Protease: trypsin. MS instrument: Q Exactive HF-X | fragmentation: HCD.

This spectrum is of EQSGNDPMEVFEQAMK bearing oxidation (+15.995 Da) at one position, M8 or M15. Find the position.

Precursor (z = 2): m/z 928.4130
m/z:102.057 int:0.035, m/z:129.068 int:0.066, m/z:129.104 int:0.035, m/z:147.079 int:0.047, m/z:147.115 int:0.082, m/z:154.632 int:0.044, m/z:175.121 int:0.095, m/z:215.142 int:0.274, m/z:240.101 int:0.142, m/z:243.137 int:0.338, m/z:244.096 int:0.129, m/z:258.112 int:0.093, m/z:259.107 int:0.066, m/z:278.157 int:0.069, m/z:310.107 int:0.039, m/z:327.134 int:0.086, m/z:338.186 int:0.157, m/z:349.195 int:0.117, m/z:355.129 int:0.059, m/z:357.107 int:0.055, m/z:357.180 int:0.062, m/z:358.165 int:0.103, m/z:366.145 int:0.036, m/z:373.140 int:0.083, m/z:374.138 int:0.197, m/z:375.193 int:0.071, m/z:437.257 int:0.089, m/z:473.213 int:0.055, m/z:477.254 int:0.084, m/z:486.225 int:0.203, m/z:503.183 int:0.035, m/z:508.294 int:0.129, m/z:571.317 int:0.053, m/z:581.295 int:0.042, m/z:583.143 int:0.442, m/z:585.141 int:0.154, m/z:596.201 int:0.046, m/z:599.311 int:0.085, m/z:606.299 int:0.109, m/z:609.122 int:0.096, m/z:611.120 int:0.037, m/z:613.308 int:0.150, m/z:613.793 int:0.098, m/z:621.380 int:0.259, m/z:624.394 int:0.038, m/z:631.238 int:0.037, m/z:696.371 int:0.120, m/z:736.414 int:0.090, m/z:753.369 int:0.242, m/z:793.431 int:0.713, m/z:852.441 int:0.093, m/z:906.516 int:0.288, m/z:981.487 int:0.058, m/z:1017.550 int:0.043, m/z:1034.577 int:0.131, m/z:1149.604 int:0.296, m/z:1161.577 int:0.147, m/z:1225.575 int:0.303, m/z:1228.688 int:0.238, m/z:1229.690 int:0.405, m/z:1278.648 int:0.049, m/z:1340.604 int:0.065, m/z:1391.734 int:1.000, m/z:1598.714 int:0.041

For y3+ at 349.195, y5+ at 606.299 and y6+ at 753.369, M8 gives a match and placement on M15 gives none. Site: M8. Peptide: EQSGNDPM(+15.99)EVFEQAMK.

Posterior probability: 99%
Assigned peaks: {"102.06": "a1+", "129.10": "y1-H2O+", "147.12": "y1+", "240.10": "b2-H2O+", "258.11": "b2+", "278.16": "y2+", "327.13": "b3-H2O+", "349.20": "y3+", "477.25": "y4+", "606.30": "y5+", "631.24": "b6+", "753.37": "y6+", "852.44": "y7+", "981.49": "y8+", "1161.58": "y10-CH4SO+", "1225.58": "y10+", "1340.60": "y11+", "1598.71": "y14+"}